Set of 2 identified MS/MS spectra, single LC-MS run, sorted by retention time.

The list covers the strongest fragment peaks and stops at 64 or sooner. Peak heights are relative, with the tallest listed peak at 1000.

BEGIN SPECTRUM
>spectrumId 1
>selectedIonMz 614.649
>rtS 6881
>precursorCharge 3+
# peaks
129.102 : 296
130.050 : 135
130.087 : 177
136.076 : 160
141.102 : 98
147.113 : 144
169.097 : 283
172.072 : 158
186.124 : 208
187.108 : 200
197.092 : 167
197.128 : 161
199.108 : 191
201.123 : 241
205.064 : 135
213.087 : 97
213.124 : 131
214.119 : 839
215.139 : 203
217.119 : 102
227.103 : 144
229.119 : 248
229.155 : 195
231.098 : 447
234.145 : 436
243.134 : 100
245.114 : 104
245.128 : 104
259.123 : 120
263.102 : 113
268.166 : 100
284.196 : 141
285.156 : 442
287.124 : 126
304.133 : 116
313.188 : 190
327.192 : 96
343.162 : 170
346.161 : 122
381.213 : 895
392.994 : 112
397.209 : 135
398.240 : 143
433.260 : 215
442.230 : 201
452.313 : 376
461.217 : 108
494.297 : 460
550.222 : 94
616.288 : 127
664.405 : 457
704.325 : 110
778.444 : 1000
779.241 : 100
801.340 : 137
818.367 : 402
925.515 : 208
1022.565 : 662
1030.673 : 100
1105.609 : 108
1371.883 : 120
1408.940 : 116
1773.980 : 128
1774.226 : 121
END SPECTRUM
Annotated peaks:
m/z 147.113: y1 +K
m/z 234.145: y2 +S
m/z 381.213: y3 +F
m/z 494.297: y4 +I
m/z 664.405: y6 +GI
m/z 778.444: y7 +N
m/z 925.515: y8 +F
m/z 1022.565: y9 +P
m/z 214.119: b2 +VN
m/z 313.188: b3 +V
m/z 442.230: b4 +E
m/z 704.325: b6 +FD
m/z 818.367: b7 +N
m/z 129.102: y1-18
m/z 130.087: y1-17
m/z 217.119: y2-17
m/z 197.092: b2-17
m/z 801.340: b7-17
m/z 186.124: a2
m/z 172.072: internal NG
m/z 201.123: internal VE-28
m/z 229.119: internal VE
m/z 245.128: internal PF
m/z 263.102: internal FD
m/z 284.196: internal GII
m/z 285.156: internal NGI
m/z 343.162: internal NVE
m/z 398.240: internal NGII
Putative peptide: VNVEFDNPFNGIIFSK with an M+2 precursor (prob. 0.99)
Mods: none | Monoisotopic mass: 1838.9203 Da | Matched intensity: 62% | Bond coverage: 12 of 15 | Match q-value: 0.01 | Stretches of unproven order: V1-N2, F5-D6, G11-I12

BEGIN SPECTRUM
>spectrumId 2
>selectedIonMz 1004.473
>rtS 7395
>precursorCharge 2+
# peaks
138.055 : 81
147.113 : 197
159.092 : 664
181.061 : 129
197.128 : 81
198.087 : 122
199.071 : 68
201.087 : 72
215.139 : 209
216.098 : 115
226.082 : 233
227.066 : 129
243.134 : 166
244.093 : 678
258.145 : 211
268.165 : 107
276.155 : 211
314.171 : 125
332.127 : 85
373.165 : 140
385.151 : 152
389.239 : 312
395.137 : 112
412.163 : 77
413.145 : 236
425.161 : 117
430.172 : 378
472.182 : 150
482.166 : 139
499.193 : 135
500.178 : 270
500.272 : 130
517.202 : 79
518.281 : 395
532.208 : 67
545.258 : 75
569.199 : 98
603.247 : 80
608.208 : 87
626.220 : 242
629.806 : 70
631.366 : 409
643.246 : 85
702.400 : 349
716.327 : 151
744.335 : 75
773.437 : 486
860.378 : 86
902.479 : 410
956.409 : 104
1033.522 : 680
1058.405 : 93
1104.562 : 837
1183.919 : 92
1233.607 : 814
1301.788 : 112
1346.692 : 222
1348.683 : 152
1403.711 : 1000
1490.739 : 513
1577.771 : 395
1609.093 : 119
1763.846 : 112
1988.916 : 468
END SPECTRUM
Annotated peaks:
m/z 147.113: y1 +K
m/z 276.155: y2 +E
m/z 389.239: y3 +L
m/z 518.281: y4 +E
m/z 631.366: y5 +L
m/z 702.400: y6 +A
m/z 773.437: y7 +A
m/z 902.479: y8 +E
m/z 1033.522: y9 +M
m/z 1104.562: y10 +A
m/z 1233.607: y11 +E
m/z 1346.692: y12 +L
m/z 1403.711: y13 +G
m/z 1490.739: y14 +S
m/z 1577.771: y15 +S
m/z 1763.846: y16 +W
m/z 244.093: b2 +QD
m/z 430.172: b3 +W
m/z 517.202: b4 +S
m/z 258.145: y2-18
m/z 500.272: y4-18
m/z 226.082: b2-18
m/z 227.066: b2-17
m/z 412.163: b3-18
m/z 413.145: b3-17
m/z 499.193: b4-18
m/z 500.178: b4-17
m/z 643.246: b6-18
m/z 956.409: b9-18
m/z 216.098: a2
m/z 201.087: internal EA
m/z 215.139: internal LE-28
m/z 243.134: internal LE
m/z 314.171: internal LEA
m/z 332.127: internal EAM
m/z 159.092: imm(W)
Putative peptide: QDWSSGLEAMEAALELEK with an M+1 precursor (prob. 0.99)
Mods: none | Monoisotopic mass: 2005.9303 Da | Matched intensity: 77% | Bond coverage: 16 of 17 | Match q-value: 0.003 | Stretches of unproven order: Q1-D2

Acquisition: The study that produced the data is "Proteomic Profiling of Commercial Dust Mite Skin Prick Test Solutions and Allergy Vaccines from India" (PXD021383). Tryptic digest of the product, desalted peptides; nano reverse-phase C18 LC (5–45% acetonitrile over 120 min) on a Q Exactive Orbitrap, top-12 data-dependent fragmentation at NCE 27%. The sample: extract: tryptic digest. Enzyme: trypsin. These spectra were measured on Q Exactive.